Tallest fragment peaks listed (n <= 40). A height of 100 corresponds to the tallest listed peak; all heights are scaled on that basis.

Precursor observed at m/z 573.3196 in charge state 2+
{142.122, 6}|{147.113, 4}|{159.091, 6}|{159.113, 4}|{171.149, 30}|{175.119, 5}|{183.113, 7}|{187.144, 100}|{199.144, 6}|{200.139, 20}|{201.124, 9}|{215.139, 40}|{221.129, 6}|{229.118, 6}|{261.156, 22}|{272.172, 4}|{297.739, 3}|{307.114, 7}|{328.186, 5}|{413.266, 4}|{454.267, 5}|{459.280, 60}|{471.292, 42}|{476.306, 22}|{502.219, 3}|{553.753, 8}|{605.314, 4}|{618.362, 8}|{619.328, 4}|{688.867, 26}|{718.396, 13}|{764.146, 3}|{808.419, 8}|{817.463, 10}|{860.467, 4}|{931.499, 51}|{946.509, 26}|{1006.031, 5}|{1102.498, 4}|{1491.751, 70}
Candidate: TIANQFPLNK
Estimated confidence: near certain, 99%
Chemical formula: C52H84N14O15
Monoisotopic mass: 1144.6241 Da
Precursor mass error: +0.5 ppm
Matched intensity: 41%
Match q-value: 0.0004
Species: Mus musculus
Fragment ions: {"147.113": "y1", "187.144": "a2", "215.139": "b2", "261.156": "y2", "454.267": "y4-NH3", "471.292": "y4", "618.362": "y5", "860.467": "y7", "931.499": "y8"}

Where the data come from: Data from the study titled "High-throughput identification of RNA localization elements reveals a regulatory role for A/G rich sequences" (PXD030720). Source organism: Mus musculus. Sample conditions: material: RNA pull-down eluate from differentiated neuronal cell lysate; extract: desthiobiotinylated RNA affinity purification. Proteins were proteolysed with trypsin. Instrument used: Q Exactive HF. Fragment m/z values are singly charged equivalents where a charge could be assigned, and as recorded otherwise.